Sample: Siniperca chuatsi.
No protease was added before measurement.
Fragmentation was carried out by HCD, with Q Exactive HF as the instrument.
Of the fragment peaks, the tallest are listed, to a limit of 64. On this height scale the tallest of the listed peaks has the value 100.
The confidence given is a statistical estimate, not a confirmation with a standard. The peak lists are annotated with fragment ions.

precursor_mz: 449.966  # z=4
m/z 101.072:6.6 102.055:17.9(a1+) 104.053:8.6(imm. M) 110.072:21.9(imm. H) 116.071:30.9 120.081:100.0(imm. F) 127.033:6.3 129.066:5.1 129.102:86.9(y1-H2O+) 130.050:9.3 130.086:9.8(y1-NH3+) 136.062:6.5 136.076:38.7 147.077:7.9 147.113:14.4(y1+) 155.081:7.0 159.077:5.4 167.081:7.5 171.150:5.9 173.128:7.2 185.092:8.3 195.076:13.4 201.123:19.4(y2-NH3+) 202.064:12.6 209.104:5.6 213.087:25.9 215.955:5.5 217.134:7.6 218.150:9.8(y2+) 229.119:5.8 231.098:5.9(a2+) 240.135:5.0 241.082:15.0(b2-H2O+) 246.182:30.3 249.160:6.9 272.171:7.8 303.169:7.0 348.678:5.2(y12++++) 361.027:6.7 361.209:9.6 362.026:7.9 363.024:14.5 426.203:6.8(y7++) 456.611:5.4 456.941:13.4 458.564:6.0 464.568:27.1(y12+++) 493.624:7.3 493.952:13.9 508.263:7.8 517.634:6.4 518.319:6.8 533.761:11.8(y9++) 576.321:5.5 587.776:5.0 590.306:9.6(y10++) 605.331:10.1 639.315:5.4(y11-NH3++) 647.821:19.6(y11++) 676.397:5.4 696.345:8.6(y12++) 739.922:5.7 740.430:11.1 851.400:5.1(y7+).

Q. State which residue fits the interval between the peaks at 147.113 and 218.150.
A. A residue mass of 71.037, that of alanine (A), matches the observed gap of 71.037.

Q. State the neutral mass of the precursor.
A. 1795.835 Da [(m/z − 1.00728) × 4].

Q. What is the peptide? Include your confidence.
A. EEFPDLSKHNNHMAK
Assignment confidence: 99%